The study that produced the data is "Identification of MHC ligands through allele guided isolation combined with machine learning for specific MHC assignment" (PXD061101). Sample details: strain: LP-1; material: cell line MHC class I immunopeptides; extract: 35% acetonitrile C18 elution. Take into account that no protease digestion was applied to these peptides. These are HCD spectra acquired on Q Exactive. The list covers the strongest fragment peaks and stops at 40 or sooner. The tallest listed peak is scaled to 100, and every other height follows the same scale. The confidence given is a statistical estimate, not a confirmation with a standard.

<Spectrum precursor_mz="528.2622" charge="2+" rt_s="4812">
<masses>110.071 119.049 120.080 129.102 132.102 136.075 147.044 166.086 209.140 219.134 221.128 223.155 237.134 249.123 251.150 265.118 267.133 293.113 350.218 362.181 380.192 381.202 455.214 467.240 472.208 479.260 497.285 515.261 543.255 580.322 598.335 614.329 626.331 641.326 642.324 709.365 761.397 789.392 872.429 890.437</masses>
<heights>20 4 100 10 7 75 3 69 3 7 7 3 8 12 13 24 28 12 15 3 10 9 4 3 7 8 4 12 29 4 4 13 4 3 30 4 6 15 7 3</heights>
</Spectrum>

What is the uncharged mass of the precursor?
The calculation (m/z − 1.00728) × 2 returns 1054.510 Da.

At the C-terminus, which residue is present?
Phenylalanine (F)

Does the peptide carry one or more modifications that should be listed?
Negative.

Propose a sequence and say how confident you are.
YELHVFTF 99%

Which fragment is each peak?
Imm-H at 110.07, Imm-F at 120.08, Imm-Y at 136.08, y1 at 166.09, int HV-CO at 209.14, int LH-CO at 223.16, int HV at 237.13, y2-H2O at 249.12, int LH at 251.15, a2 at 265.12, y2 at 267.13, b2 at 293.11, int LHV at 350.22, int ELH-H2O at 362.18, int ELH at 380.19, int ELHV at 479.26, int LHVF at 497.29, a4 at 515.26, b4 at 543.26, a5 at 614.33, b5 at 642.32, a6 at 761.40, b6 at 789.39, b7-H2O at 872.43, b7 at 890.44